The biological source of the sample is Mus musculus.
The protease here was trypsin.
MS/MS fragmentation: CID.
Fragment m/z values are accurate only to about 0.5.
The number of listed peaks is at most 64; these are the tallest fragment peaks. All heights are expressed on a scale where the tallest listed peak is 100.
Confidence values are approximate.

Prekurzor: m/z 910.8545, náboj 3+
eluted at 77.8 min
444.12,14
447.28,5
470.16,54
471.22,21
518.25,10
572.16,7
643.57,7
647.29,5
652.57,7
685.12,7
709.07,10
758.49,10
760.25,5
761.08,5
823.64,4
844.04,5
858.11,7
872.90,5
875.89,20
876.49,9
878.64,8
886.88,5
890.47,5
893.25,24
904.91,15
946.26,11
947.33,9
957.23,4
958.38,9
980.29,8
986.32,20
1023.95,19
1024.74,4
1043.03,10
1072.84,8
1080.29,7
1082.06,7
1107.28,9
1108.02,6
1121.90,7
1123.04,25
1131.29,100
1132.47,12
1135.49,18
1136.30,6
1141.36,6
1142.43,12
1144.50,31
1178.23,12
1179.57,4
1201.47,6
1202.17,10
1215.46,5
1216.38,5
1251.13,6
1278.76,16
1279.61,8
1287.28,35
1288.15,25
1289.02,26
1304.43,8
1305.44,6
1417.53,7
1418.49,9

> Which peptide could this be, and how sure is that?
#1 [TMT6plex]-VDQLSGEQEVLK[TMT6plex]GELEAAK[TMT6plex] (secure)

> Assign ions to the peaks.
447.28	y2
518.25	y3
647.29	y4
760.25	y5
946.26	y7
709.07	y9++
758.49	y10++
886.88	y12++
980.29	y14++
1023.95	y15++
1080.29	y16++
1144.50	y17++
1201.47	y18++
444.12	b2
572.16	b3
685.12	b4
958.38	b7
1215.46	b9
893.25	b12++
986.32	b14++
1043.03	b15++
1107.28	b16++
1142.43	b17++
1178.23	b18++
904.91	parent-H2O+++
1216.38	b9 M+1

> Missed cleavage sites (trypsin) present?
Count: 1. Location: after K12.

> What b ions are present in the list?
b2, b3, b4, b7, b9, b12, b14, b15, b16, b17 and b18.

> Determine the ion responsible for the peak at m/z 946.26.
m/z 946.26 represents y7, namely the last 7 residues (GELEAAK), charge 1+.

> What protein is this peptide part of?
C-Jun-amino-terminal kinase-interacting protein 3 (Mapk8ip3, Q9ESN9), residues 449 to 467.